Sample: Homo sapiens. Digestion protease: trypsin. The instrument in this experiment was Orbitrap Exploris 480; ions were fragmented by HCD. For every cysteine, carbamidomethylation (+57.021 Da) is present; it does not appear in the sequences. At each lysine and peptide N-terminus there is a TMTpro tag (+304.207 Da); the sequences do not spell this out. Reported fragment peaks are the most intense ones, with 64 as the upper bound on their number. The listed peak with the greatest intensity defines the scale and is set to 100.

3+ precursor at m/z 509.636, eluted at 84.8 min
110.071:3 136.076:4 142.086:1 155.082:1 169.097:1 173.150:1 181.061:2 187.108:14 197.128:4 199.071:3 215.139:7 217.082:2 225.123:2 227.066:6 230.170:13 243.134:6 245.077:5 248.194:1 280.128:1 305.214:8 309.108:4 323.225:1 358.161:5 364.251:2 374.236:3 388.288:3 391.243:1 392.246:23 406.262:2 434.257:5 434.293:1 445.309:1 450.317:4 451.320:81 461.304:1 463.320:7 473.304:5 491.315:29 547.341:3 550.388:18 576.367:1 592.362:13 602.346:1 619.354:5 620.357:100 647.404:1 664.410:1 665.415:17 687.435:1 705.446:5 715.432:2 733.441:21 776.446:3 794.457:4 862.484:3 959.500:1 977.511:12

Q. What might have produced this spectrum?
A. SVELEDVK - secure

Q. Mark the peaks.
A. y1 +K 451.32, y2 +V 550.39, y3 +D 665.42, y4 +E 794.46, b1 +S 392.25, b2 +V 491.32, b3 +E 620.36, b4 +L 733.44, b5 +E 862.48, b6 +D 977.51, y1-NH3 434.29, y3-H2O 647.40, y4-H2O 776.45, b2-H2O 473.30, b3-H2O 602.35, b4-H2O 715.43, b6-H2O 959.50, a1 364.25, a2 463.32, a3 592.36, a4 705.45, int. EL-CO 215.14, int. ED-CO 217.08, int. EL-H2O 225.12, int. ED-H2O 227.07, int. EL 243.13, int. ED 245.08, int. LED 358.16, cleaved tag 305.21

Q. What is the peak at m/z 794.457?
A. What appears at m/z 794.457 is y4, namely the last 4 residues (EDVK), charge 1+.

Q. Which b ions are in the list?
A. b1, b2, b3, b4, b5 and b6.